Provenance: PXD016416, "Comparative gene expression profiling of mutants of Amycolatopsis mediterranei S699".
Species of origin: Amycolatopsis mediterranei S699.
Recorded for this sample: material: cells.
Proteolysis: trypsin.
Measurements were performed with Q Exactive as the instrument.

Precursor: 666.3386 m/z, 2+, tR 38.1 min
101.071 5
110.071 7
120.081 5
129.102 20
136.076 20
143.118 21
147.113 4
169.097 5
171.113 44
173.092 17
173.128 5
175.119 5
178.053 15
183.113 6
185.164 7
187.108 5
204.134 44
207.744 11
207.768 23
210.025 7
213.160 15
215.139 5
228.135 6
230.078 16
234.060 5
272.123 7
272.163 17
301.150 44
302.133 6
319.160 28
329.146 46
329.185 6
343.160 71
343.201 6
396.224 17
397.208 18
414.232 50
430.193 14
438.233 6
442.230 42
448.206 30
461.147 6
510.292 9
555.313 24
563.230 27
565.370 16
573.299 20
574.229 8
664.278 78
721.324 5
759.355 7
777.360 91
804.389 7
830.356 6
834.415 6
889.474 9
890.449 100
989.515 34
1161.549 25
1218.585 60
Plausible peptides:
- IGGDVLLTDEN(deam)GK (prob. 0.99)
Formula: C56H94N14O23
Calculated monoisotopic mass: 1330.6616 Da
Explained intensity: 75%
Backbone bonds with an ion: 12 of 12
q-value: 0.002
Peaks accounted for:
101.071 5 none
110.071 7 none
120.081 5 none
129.102 20 y1-18
136.076 20 none
143.118 21 a2
147.113 4 y1
169.097 5 none
171.113 44 b2
173.092 17 none
173.128 5 none
175.119 5 none
178.053 15 none
183.113 6 none
185.164 7 internal VL-28
187.108 5 y2-17
204.134 44 y2
207.744 11 none
207.768 23 none
210.025 7 none
213.160 15 internal VL
215.139 5 internal LT
228.135 6 b3
230.078 16 internal GGD
234.060 5 none
272.123 7 internal GDV
272.163 17 none
301.150 44 y3-18
302.133 6 y3-17
319.160 28 y3
329.146 46 internal GGDV
329.185 6 none
343.160 71 b4
343.201 6 none
396.224 17 none
397.208 18 none
414.232 50 a5
430.193 14 y4-18
438.233 6 none
442.230 42 b5
448.206 30 y4
461.147 6 none
510.292 9 none
555.313 24 b6
563.230 27 y5
565.370 16 none
573.299 20 none
574.229 8 none
664.278 78 y6
721.324 5 none
759.355 7 y7-18
777.360 91 y7
804.389 7 none
830.356 6 none
834.415 6 none
889.474 9 none
890.449 100 y8
989.515 34 y9
1161.549 25 none
1218.585 60 y12